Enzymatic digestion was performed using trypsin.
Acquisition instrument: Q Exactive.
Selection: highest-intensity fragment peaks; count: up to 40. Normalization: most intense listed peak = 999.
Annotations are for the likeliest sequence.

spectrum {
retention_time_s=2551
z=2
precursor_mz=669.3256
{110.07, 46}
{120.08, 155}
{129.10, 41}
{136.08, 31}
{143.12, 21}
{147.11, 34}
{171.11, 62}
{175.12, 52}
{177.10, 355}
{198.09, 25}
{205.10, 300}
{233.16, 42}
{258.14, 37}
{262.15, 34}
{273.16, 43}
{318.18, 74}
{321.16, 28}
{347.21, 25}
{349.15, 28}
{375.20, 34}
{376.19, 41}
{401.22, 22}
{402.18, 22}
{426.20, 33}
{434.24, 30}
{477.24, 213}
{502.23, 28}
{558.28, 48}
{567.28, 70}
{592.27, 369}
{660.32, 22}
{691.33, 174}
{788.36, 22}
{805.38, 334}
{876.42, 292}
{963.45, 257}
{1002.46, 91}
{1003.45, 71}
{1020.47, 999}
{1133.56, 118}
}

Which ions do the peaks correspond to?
[(175.12, "y1"), (262.15, "y2"), (376.19, "y3"), (477.24, "y4"), (592.27, "y5"), (691.33, "y6"), (805.38, "y7"), (876.42, "y8"), (963.45, "y9"), (1020.47, "y10"), (1133.56, "y11"), (567.28, "y11²⁺"), (205.10, "b2"), (318.18, "b3"), (375.20, "b4"), (788.36, "y7-NH3"), (1002.46, "y10-H2O"), (1003.45, "y10-NH3"), (502.23, "y10-NH3²⁺"), (558.28, "y11-H2O²⁺"), (177.10, "a2"), (347.21, "a4"), (660.32, "p-H2O²⁺"), (143.12, "int IG-CO"), (171.11, "int IG"), (258.14, "int IGS"), (120.08, "imm F")]

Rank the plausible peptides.
GFIGSANVDTNSR (almost certain, 99%)